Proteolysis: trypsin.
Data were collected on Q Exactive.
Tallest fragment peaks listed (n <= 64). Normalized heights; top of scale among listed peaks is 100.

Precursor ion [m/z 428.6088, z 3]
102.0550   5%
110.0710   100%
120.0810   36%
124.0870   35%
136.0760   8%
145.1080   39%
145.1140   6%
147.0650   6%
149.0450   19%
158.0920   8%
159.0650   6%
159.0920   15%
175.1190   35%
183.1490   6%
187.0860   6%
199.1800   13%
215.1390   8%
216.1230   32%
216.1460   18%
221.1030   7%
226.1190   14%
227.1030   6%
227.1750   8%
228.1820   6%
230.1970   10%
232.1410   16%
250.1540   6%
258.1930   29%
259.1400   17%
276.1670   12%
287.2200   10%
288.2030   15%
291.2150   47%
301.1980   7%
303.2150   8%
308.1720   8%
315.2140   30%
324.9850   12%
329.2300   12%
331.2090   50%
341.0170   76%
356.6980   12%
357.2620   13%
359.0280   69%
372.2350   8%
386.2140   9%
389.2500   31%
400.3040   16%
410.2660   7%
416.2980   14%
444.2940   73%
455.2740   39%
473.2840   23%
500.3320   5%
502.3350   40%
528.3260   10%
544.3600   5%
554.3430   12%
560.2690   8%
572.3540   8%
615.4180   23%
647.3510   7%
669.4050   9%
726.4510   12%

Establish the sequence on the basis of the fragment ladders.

The 3+ precursor ion, m/z 428.6088, has neutral mass 1282.805 Da.

y ladder, starting at 19.018 for water plus a proton, read from the C-terminus:
y1 175.1190: +156.1012 = R
y2 276.1670: +101.0480 = T
y3 389.2500: +113.0830 = L/I
y4 502.3350: +113.0850 = L/I
y5 615.4180: +113.0830 = L/I
Gap between the last y ion and the whole peptide (MH+): 668.39 = unidentified residues

Here is the b series, read from the N-terminus and starting from a proton (1.007):
b1 232.1410: +231.1337 = S with the terminal +144.10
b2 331.2090: +99.0680 = V
b3 444.2940: +113.0850 = L/I
b5 669.4050: +225.1110 = maybe P + Q; order not shown

These singly charged ions give only part of the sequence: (+144.10)-SVL{225.1110}LLLTR. Leu and Ile weigh the same, so both are written L.

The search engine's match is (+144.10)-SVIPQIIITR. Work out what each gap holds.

Gap 225.1110 -> PQ (225.111)
Total: 1282.809 Da calculated, 1282.805 Da from the precursor.

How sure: 99%
Assigned peaks: {"444.2940": "b3", "331.2090": "b2", "502.3350": "y4", "145.1080": "intact tag", "175.1190": "y1", "389.2500": "y3", "615.4180": "y5", "259.1400": "y2-NH3", "232.1410": "b1", "416.2980": "a3", "276.1670": "y2", "726.4510": "y6-NH3", "669.4050": "b5", "158.0920": "y1-NH3", "303.2150": "a2"}